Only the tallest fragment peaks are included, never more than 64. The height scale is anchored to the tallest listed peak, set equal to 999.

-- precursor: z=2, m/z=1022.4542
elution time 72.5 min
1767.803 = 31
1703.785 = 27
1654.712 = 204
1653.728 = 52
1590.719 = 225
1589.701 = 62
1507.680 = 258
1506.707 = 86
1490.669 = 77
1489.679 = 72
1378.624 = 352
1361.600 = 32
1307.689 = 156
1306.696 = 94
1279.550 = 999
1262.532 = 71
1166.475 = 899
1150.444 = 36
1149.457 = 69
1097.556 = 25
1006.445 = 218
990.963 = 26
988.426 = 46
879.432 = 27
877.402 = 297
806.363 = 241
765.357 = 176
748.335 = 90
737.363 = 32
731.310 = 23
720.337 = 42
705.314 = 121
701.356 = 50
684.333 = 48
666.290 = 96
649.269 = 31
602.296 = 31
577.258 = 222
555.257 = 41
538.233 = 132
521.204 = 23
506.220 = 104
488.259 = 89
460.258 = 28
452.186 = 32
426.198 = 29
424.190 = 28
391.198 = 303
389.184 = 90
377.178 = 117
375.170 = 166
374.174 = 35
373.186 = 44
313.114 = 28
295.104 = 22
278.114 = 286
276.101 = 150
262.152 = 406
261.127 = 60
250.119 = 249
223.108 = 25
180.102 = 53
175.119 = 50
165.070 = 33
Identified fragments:
y1: 175.119
y2: 262.152
y3: 377.178
y4: 506.220
y5: 577.258
y6: 705.314
y7: 806.363
y8: 877.402
y9: 1006.445
y10: 1166.475
y11: 1279.550
y12: 1378.624
y14: 1653.728
b2: 278.114
b3: 391.198
b4: 538.233
b5: 666.290
b6: 765.357
y9-H2O: 988.426
y10-NH3: 1149.457
y11-NH3: 1262.532
y12-NH3: 1361.600
b3-H2O: 373.186
b3-NH3: 374.174
b4-NH3: 521.204
b5-CH4SO: 602.296
b5-NH3: 649.269
b6-NH3: 748.335
a2: 250.119
a6: 737.363
internal-IM[+15.9949]: 261.127
internal-M[+15.9949]Q: 276.101
internal-M[+15.9949]QV: 375.170
internal-IM[+15.9949]Q: 389.184
internal-YIM[+15.9949]: 424.190
First choice: NYIM[+15.9949]QVIC[+57.0215]EATQAEDSR
Probability: 90%
Other contenders: n/a
Chemical formula: C83H134N24O32S2
Calculated mass: 2042.9037 Da
Precursor mass error: -4.8 ppm
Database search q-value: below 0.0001
Taxon: Sordaria macrospora
Precursor neutral mass: 2042.894 Da
Order not fixed by the main ion series: N1-Y2

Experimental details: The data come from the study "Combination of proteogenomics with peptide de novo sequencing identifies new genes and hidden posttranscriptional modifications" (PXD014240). The sample is from Sordaria macrospora. Conditions of this sample: strain: R19027 (wild type); genotype: wild type; genome: PRJNA391581; material: mycelium; time: 7 days; medium: BMM liquid medium; method: trypsin digestion, pH 8. Proteolysis was carried out with trypsin.